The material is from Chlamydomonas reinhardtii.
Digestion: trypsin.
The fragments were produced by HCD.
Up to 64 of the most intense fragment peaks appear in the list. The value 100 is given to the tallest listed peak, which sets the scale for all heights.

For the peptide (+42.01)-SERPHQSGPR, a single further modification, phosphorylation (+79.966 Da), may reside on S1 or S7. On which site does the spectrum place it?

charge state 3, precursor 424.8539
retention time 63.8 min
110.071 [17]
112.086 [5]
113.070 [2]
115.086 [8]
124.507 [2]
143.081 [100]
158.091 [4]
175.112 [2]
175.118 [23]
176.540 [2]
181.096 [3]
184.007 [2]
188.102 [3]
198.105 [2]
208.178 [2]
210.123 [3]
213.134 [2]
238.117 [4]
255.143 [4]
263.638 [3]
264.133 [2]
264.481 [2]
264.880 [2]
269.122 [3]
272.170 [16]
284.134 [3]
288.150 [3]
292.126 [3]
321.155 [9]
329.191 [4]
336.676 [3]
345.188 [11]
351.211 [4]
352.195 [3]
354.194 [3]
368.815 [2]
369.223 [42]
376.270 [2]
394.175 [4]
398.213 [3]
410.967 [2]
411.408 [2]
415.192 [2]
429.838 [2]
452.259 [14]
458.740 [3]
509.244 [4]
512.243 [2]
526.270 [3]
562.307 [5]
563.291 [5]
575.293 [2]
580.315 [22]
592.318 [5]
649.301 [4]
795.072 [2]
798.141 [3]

There is a fit between b3 at 415.192, b4 at 512.243 and b5 at 649.301 and S7, and none between b3 at 415.192, b4 at 512.243 and b5 at 649.301 and S1. The site is S7: (+42.01)-SERPHQS(+79.97)GPR.

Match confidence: 99%
Ion assignments:
175.118 → y1
272.170 → y2
329.191 → y3
415.192 → b3
512.243 → b4
649.301 → b5
158.091 → y1-17
255.143 → y2-17
398.213 → y4-98
526.270 → y5-98
263.638 → y5-98^2+
458.740 → y8-98^2+
110.071 → imm. H
112.086 → imm. R-17